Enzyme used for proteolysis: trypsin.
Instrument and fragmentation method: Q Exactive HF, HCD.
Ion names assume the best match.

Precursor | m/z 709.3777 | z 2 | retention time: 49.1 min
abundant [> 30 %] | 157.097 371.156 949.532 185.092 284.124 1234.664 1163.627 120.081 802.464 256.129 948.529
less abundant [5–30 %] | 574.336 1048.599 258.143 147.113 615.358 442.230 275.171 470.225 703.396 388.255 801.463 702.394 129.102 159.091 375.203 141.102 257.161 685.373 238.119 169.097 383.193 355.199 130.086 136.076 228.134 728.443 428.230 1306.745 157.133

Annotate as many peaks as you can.
147.11: y1 | 275.17: y2 | 388.26: y3 | 574.34: y4 | 702.39: y5 | 801.46: y6 | 948.53: y7 | 185.09: b2 | 256.13: b3 | 371.16: b4 | 470.23: b5 | 129.10: y1-H2O | 130.09: y1-NH3 | 257.16: y2-H2O | 258.14: y2-NH3 | 685.37: y5-NH3 | 238.12: b3-H2O | 157.10: a2 | 228.13: a3 | 442.23: a5 | 141.10: internal PA-CO | 169.10: internal PA | 284.12: internal PAD | 375.20: internal FVQ | 383.19: internal PADV | 428.23: internal QWL | 120.08: Imm-F | 159.09: Imm-W

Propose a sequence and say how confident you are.
#1 SPADVFVQWLQK: 99%

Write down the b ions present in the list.
b2, b3, b4 and b5.

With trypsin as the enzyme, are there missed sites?
Zero.

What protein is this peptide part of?
Ig mu chain C region (A0A8D0WBN2), residues 543 to 554 (shared; other genes: 22).

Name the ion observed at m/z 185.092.
The signal at m/z 185.092 is annotated b2: the first 2 residues (SP), charge 1+.